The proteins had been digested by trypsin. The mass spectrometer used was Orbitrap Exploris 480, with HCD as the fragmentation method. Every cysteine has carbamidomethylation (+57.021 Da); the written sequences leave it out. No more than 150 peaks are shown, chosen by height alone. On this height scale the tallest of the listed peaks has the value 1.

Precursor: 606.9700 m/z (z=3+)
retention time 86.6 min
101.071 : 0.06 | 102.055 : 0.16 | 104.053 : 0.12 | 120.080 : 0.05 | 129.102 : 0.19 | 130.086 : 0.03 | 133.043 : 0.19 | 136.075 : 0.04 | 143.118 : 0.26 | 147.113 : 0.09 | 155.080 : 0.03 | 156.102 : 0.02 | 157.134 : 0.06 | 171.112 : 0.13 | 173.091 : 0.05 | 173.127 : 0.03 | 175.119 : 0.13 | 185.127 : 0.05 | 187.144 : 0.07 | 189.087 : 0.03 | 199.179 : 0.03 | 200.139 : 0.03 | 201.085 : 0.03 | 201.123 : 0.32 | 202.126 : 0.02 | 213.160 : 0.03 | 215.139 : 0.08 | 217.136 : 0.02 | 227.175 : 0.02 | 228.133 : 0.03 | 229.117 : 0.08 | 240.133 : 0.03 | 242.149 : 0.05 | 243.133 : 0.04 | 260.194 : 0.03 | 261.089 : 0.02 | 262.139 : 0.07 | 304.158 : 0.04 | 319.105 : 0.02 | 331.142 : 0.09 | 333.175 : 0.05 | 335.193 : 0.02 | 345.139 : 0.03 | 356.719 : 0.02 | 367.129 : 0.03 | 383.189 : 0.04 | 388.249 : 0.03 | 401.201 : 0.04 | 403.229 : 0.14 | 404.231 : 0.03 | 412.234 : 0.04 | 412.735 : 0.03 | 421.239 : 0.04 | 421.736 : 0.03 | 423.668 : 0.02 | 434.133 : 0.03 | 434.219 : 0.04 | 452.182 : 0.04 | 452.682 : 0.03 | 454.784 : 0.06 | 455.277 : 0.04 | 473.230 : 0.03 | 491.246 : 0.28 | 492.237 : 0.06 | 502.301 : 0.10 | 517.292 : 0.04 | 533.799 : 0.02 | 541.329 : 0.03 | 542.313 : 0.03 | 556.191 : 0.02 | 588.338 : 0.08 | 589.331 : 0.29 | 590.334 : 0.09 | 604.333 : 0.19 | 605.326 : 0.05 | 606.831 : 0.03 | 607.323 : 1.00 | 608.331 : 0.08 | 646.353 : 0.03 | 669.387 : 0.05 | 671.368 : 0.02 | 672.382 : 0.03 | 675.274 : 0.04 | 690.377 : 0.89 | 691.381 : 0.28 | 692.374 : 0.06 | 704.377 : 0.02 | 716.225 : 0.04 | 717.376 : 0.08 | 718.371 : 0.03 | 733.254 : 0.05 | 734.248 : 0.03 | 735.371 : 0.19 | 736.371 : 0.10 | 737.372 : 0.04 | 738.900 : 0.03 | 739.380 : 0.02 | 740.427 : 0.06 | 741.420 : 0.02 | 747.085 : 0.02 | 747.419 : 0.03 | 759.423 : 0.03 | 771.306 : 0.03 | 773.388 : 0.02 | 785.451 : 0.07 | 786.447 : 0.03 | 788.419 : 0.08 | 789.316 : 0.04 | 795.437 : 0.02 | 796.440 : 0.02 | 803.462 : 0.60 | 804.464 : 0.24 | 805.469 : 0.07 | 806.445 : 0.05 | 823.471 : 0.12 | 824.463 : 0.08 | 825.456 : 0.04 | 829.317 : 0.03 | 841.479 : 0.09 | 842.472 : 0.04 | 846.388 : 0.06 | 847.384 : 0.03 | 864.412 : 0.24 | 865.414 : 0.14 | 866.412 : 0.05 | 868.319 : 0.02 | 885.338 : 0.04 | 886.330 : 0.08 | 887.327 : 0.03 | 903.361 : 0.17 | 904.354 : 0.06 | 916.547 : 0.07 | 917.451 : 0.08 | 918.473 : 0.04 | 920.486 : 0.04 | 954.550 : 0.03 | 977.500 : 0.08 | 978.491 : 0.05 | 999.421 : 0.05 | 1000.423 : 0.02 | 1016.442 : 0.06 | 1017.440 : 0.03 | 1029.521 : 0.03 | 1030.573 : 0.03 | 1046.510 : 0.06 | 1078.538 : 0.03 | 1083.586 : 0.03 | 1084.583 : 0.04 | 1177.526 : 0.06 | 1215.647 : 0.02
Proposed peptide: GLCGTDANNLLTSVVER (moderate); else GICGTDANNLLTSVVER (very low)
Precursor neutral mass: 1817.888 Da
Peak annotations, taking the likeliest candidate:
102.055  imm E
133.043  imm C(cam)
143.118  a2
171.112  b2
175.119  y1
304.158  y2
319.105  int. CGT
331.142  b3
345.139  int. GTDA
403.229  y3
404.231  y3+i
434.133  int. CGTD
502.301  y4
589.331  y5
590.334  y5+i
675.274  b7
690.377  y6
691.381  y6+i
771.306  b8-H2O
785.451  y7-H2O
786.447  y7-H2O+i
789.316  b8
803.462  y7
804.464  y7+i
805.469  y7+2i
885.338  b9-H2O
886.330  b9-NH3
887.327  b9-NH3+i
903.361  b9
916.547  y8
999.421  b10-NH3
1000.423  b10-NH3+i
1016.442  b10
1017.440  b10+i
1030.573  y9
Looks chimeric with: GLKLEQATIEMLGTADK [z=3] - y1 147.113, y2 262.139, y3 333.175, y5 491.246, b5 541.329, y6 604.333, b6 669.387, y7 735.371, b7 740.427, b8 841.479, y8 864.412, y9 977.500, y10 1078.538